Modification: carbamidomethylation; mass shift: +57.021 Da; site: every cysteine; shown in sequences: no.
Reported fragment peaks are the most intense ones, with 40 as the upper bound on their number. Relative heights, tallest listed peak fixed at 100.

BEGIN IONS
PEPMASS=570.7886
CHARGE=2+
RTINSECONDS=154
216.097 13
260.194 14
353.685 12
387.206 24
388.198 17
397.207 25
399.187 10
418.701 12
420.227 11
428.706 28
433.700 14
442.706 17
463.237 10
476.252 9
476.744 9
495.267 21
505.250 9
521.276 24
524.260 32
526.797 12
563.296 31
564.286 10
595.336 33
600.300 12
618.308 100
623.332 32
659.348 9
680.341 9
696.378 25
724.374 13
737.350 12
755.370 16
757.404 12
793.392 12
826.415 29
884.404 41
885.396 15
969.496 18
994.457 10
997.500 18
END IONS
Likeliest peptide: not identified
Neutral mass: 1139.563 Da

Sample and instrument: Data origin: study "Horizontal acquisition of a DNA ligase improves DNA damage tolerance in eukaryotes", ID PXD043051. The biological source of the sample is Adineta vaga. Experimental condition: material: whole animal soluble protein extract. Digested with trypsin. Measurements were performed with timsTOF Pro as the instrument.